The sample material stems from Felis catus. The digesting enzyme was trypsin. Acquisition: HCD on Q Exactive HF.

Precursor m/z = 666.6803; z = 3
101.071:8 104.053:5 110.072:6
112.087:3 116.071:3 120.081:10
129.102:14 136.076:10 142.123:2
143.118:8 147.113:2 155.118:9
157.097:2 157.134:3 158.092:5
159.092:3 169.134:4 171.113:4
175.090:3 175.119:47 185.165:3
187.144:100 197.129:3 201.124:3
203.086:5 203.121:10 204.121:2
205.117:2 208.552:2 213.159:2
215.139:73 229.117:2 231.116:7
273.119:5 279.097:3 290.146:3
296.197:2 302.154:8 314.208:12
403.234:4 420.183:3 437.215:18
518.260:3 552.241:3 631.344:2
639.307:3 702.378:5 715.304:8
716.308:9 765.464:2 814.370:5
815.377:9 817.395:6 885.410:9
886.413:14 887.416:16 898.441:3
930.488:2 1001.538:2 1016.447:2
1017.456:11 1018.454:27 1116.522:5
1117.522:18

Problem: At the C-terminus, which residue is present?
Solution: R, arginine.

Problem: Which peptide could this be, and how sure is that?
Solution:
  MKPVGGVNDVALDALDLDR | very high

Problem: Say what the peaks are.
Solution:
  104.053 imm(M)
  112.087 imm(R-NH3)
  158.092 y_1-NH3
  175.119 y_1
  273.119 y_2-NH3
  290.146 y_2
  403.234 y_3
  518.260 y_4
  631.344 y_5
  702.378 y_6
  817.395 y_7
  898.441 b_9
  930.488 y_8
  1001.538 y_9
Another precursor seems to contribute: TLVMAVYDFDR [z=2] - b_2 215.139, b_3 314.208, y_3 437.215, y_4 552.241, y_5 715.304, y_6 814.370, y_7 885.410, y_8 1016.447